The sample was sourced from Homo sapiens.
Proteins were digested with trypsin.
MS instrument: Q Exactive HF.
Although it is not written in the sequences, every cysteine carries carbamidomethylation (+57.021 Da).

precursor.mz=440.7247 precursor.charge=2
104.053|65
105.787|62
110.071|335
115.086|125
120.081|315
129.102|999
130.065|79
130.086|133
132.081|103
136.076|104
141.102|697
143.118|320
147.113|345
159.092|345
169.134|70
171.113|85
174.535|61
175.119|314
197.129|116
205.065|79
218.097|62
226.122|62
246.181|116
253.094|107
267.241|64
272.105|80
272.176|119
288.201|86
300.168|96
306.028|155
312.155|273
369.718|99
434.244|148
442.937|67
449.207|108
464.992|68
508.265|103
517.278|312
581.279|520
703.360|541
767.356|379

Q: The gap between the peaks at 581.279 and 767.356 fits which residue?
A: The spacing comes out at 186.077. That corresponds to tryptophan (W), residue mass 186.079.

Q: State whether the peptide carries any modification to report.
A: Yes, modified as follows: oxidation on M3.

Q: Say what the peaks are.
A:
m/z 147.113: y1 +K
m/z 246.181: y2 +V
m/z 434.244: y4 +GM
m/z 581.279: y5 +M(+15.99)
m/z 767.356: y6 +W
m/z 300.168: b2 +IW
m/z 129.102: y1-H2O
m/z 130.086: y1-NH3
m/z 517.278: y5-CH4SO
m/z 703.360: y6-CH4SO
m/z 272.176: a2
m/z 104.053: M immonium
m/z 159.092: W immonium

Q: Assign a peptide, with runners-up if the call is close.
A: IWM(+15.99)GMVK
Certainty: 95%
Competing matches: none

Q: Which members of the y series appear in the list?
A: y1, y2, y4, y5 and y6.

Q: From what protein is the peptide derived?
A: Carnitine O-palmitoyltransferase 1, liver isoform (CPT1A, P50416), residues 149 to 155.

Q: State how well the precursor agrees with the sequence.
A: The calculated m/z comes out at 440.7246, for an error of +0.2 ppm.

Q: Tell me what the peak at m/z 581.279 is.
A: The ion y5 gives the peak at m/z 581.279; it corresponds to the last 5 residues (MGMVK), charge 1+.